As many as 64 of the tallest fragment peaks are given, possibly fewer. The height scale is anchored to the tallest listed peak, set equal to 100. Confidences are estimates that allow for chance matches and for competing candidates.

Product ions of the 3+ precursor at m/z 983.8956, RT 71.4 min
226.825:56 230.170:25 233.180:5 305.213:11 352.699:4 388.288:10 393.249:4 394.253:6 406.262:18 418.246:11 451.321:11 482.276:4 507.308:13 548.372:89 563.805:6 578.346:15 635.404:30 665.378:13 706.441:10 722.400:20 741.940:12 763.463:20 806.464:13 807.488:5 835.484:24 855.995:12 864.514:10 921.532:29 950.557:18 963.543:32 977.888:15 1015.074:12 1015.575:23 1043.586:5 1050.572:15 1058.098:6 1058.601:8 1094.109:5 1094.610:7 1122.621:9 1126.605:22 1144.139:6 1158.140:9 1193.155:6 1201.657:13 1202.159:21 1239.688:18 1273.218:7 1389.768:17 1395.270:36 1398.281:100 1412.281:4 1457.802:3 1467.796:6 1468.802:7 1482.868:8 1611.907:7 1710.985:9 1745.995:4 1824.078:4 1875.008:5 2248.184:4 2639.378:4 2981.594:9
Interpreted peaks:
- tag ion, 305.213
- b1, 406.262
- y1, 451.321
- b2, 507.308
- y2, 548.372
- b3, 578.346
- y3, 635.404
- b4, 665.378
- y4, 706.441
- b5, 722.400
- y9 2+, 741.940
- y5, 763.463
- y10 2+, 806.464
- a6, 807.488
- b6, 835.484
- y11 2+, 855.995
- y6, 864.514
- y7, 921.532
- b12 2+, 950.557
- b7, 963.543
- p-H2O 3+, 977.888
- b13 2+, 1015.074
- b13 2+ M+1, 1015.575
- b14 2+, 1043.586
- y8, 1050.572
- y14 2+, 1058.098
- y14 2+ M+1, 1058.601
- b15 2+, 1094.109
- b15 2+ M+1, 1094.610
- b16 2+, 1122.621
- b8, 1126.605
- b17 2+, 1158.140
- b18 2+, 1201.657
- b18 2+ M+1, 1202.159
- b9, 1239.688
- b11, 1467.796
- b11 M+1, 1468.802
- y9, 1482.868
- y10, 1611.907
- y11, 1710.985
- y12, 1824.078
ID: [+304.2071]-TTASGLQYIVEK[+304.2071]EGTGASPK[+304.2071], probability 0.99
PTMs: a TMTpro tag on the N-terminus, a TMTpro tag on K12 and a TMTpro tag on K20
Formula: C112[13C]21H220N26[15N]6O41
Share of listed intensity explained: 65%
Bonds covered: 19 of 19
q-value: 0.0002
Protein: Peptidyl-prolyl cis-trans isomerase (fkpA, Q6MK44)
Species: Bdellovibrio bacteriovorus
Precursor neutral mass: 2948.665 Da
Order taken from the database: none

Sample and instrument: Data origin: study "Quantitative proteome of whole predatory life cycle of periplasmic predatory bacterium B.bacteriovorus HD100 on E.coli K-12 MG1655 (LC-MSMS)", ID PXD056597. Biological source: Bdellovibrio bacteriovorus HD100. Cleavage enzyme: trypsin. Instrument = Orbitrap Fusion Lumos.